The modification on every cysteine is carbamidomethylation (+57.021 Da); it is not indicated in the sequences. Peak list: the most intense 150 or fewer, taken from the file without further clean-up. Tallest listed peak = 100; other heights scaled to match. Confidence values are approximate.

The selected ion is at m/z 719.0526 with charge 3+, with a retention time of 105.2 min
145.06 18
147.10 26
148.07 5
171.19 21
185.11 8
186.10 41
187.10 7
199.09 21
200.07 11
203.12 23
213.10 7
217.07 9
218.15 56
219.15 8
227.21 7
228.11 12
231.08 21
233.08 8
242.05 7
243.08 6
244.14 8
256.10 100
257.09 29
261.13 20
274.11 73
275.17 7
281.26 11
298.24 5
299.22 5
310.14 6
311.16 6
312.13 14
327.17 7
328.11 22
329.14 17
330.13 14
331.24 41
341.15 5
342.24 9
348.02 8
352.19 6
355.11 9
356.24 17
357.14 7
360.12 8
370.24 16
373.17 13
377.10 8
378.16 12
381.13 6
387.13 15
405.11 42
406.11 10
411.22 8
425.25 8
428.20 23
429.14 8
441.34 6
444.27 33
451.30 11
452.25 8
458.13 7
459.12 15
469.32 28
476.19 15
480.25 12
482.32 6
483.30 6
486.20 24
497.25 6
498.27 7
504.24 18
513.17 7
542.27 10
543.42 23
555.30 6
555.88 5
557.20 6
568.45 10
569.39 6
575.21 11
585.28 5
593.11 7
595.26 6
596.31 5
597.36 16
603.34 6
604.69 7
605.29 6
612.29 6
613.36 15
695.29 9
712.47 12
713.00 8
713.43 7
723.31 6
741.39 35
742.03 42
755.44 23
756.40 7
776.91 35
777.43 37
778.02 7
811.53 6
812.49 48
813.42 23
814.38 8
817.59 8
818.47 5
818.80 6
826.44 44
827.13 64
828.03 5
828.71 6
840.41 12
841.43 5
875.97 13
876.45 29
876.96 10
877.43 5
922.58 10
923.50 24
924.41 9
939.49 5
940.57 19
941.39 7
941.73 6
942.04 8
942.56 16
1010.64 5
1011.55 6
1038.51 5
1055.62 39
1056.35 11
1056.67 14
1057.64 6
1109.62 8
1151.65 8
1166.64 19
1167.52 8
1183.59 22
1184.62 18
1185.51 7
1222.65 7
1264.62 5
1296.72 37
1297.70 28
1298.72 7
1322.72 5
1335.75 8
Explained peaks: 147.10 y(1) +K | 218.15 y(2) +A | 331.24 y(3) +L | 444.27 y(4) +L | 543.42 y(5) +V | 755.44 y(7) +PD | 812.49 y(8) +G | 940.57 y(9) +Q | 1055.62 y(10) +D | 1183.59 y(11) +Q | 1296.72 y(12) +L | 741.39 y(14)(2+) +GK | 777.43 y(15)(2+) +A | 826.44 y(16)(2+) +V | 875.97 y(17)(2+) +V | 145.06 b(2) +GS | 274.11 b(3) +E | 405.11 b(4) +M | 504.24 b(5) +V | 603.34 b(6) +V | 922.58 y(9)-H2O | 923.50 y(9)-NH3 | 1166.64 y(11)-NH3 | 256.10 b(3)-H2O | 387.13 b(4)-H2O | 486.20 b(5)-H2O | 585.28 b(6)-H2O | 476.19 a(5) | 406.11 b(4)+i | 756.40 y(7)+i | 813.42 y(8)+i | 924.41 y(9)-NH3+i | 941.39 y(9)+i | 1167.52 y(11)-NH3+i | 1184.62 y(11)+i | 1297.70 y(12)+i
Sequences that fit:
1. GSEMVVAGKLQDQGPDVLLAK | almost certain
Bond coverage: 17 of 20 | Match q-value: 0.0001 | Protein: Inter alpha-trypsin inhibitor, heavy chain 4 (Itih4, A6X935) | Protein positions: 488-508 | Observed mass: 2154.136 Da

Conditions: The sample comes from Mus musculus. Proteolysis: trypsin. Fragment tolerance: 0.5 m/z.